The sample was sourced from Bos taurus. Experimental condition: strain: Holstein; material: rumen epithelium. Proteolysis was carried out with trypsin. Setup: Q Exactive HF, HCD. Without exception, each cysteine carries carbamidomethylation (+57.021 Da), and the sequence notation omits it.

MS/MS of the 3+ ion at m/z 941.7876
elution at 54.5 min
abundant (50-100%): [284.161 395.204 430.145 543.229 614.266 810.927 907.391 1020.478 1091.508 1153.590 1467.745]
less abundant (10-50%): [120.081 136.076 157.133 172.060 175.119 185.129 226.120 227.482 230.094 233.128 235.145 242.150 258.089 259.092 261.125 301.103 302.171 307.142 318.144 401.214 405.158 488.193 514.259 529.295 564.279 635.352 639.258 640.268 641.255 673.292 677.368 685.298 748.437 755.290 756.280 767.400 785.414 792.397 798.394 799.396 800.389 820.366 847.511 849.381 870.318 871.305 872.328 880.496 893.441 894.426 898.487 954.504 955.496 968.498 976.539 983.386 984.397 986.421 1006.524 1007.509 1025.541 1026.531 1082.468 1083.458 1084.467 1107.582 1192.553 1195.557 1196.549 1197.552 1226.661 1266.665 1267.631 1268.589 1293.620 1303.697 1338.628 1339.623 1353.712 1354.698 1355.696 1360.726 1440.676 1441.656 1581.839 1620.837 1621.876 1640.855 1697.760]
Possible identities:
* AISTGVQAGIPMPCFTTALSFYDGYR: confident, 99%
Modified residues: only the fixed ones | Chemical formula: C127H191N31O38S2 | Theoretical neutral mass: 2822.3408 Da | Precursor mass error: +0.1 ppm | Bonds covered: 16 of 25 | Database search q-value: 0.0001 | Precursor neutral mass: 2822.341 Da | Order not fixed by the main ion series: A1-I2, S3-G5, Q7-G9, P11-M12, P13-C14, Y22-D23, G24-Y25
Annotated peaks: Imm-F at 120.081, Imm-Y at 136.076, a2 at 157.133, y1 at 175.119, b2 at 185.129, AGI internal at 242.150, y3 at 395.204, PCF internal at 405.158, b6 at 529.295, y5 at 673.292, b9-H2O at 767.400, b9 at 785.414, y6 at 820.366, y14 2+ at 849.381, b10-H2O at 880.496, b10 at 898.487, y7 at 907.391, y8 at 1020.478, y9 at 1091.508, y10 at 1192.553, y21 2+ at 1197.552, y11 at 1293.620, y12 at 1440.676, y14 at 1697.760
Probable co-eluting peptide: STLINSLFLTDLYPER (2+), giving b3 at 302.171, y3 at 401.214, y4 at 564.279, y7 at 893.441, y8 at 1006.524, y9 at 1153.590, y10 at 1266.665, y12 at 1467.745